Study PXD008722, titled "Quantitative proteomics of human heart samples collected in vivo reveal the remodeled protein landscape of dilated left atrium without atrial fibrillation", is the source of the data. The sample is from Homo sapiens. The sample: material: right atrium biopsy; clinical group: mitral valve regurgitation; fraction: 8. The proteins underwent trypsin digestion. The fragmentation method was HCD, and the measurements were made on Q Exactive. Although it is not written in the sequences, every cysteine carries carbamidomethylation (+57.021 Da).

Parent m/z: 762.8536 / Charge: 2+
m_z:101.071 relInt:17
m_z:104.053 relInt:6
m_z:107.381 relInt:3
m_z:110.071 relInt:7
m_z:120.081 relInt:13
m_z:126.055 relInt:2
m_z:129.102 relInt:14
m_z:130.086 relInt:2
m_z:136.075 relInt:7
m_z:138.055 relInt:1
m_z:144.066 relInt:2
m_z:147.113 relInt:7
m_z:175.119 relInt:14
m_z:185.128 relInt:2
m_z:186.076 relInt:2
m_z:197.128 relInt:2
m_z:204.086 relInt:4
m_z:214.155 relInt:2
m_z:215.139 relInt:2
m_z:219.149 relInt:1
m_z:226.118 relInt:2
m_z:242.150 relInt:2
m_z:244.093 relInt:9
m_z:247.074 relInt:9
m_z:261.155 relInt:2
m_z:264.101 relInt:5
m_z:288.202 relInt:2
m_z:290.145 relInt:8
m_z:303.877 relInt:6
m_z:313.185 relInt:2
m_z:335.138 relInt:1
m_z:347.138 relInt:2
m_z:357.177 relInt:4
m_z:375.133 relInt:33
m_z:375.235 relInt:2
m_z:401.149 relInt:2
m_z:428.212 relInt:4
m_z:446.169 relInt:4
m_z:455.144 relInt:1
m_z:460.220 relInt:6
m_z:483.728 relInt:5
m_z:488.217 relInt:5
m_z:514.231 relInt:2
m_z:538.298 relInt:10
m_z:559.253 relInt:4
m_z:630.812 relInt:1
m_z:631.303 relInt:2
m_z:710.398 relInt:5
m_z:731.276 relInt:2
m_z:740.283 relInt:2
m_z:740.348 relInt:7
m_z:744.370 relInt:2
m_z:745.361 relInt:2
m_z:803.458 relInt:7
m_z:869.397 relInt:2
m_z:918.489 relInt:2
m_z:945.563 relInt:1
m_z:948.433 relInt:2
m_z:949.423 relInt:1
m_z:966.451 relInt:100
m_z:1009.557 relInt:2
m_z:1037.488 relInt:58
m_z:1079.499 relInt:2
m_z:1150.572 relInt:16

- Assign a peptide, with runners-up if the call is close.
  MDQIAPESDYSLR
Conf.: confident
Next best: nothing close

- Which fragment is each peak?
  y8 (966.451), y9 (1037.488), b3 (375.133), imm(Q) (101.071), y10 (1150.572), y1 (175.119), y4 (538.298), internal DQ (244.093), b2 (247.074), imm(Y) (136.075), imm(M) (104.053), a4 (460.220), b4 (488.217), y8++ (483.728), internal DQIA (428.212), b5 (559.253), internal DQI (357.177), y11-NH3++ (631.303), a3 (347.138), internal QI-CO (214.155), y7 (869.397), internal QI (242.150), internal IA (185.128), y3 (375.235), y8-H2O (948.433), internal QIA (313.185), y2 (288.202), y8-NH3 (949.423), y11-H2O++ (630.812)

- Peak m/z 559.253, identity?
  The annotation at m/z 559.253 is b5, which stands for the first 5 residues (MDQIA), charge 1+.